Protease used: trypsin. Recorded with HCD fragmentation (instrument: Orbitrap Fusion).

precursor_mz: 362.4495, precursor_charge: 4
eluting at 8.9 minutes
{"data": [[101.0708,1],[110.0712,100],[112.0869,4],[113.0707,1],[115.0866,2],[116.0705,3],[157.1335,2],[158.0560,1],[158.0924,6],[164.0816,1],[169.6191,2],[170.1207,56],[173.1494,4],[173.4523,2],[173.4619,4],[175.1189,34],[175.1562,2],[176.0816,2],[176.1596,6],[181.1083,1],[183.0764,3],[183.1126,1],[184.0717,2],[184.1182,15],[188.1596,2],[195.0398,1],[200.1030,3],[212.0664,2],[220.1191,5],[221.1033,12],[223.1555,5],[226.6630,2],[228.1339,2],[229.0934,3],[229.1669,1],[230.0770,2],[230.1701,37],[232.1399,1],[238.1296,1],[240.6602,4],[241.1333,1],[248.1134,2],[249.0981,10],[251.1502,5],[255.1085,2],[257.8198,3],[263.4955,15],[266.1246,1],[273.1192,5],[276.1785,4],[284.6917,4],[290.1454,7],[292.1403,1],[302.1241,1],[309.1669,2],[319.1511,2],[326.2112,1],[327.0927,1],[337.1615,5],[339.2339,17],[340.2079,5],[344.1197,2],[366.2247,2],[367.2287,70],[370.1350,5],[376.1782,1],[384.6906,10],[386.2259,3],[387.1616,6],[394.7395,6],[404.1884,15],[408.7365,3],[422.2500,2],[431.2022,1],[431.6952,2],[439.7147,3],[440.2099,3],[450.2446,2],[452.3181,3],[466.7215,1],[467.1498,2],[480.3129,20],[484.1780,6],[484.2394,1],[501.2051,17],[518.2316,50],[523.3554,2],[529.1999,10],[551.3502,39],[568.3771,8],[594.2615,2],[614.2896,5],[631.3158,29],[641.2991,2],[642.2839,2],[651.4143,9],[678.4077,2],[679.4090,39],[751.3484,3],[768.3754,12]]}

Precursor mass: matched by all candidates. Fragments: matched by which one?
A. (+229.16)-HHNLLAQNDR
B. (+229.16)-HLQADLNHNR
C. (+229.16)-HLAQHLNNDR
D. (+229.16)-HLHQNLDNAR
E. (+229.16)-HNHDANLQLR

The answer is C, (+229.16)-HLAQHLNNDR. Matched b and y fragment ions: 5 for A, 10 for B, 17 for C, 6 for D and 3 for E.

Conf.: firm
Peak annotations:
* 101.0708 = imm Q
* 110.0712 = imm H
* 112.0869 = imm R-NH3
* 158.0924 = y1-NH3
* 175.1189 = y1
* 184.1182 = b1²⁺
* 200.1030 = AQ internal
* 223.1555 = HL-CO internal
* 228.1339 = LN internal
* 229.0934 = NN internal
* 230.0770 = ND internal
* 230.1701 = cleaved tag
* 238.1296 = QH-CO internal
* 240.6602 = b2²⁺
* 251.1502 = HL internal
* 266.1246 = QH internal
* 273.1192 = y2-NH3
* 276.1785 = b3²⁺
* 290.1454 = y2
* 337.1615 = AQH internal
* 339.2339 = a1
* 340.2079 = b4²⁺
* 344.1197 = NND internal
* 367.2287 = b1
* 376.1782 = y6-NH3²⁺
* 384.6906 = y6²⁺
* 387.1616 = y3-NH3
* 404.1884 = y3
* 408.7365 = b5²⁺
* 439.7147 = y7-H2O²⁺
* 440.2099 = y7-NH3²⁺
* 450.2446 = LAQH internal
* 452.3181 = a2
* 480.3129 = b2
* 484.2394 = y8²⁺
* 501.2051 = y4-NH3
* 518.2316 = y4
* 523.3554 = a3
* 551.3502 = b3
* 614.2896 = y5-NH3
* 631.3158 = y5
* 651.4143 = a4
* 679.4090 = b4
* 751.3484 = y6-NH3
* 768.3754 = y6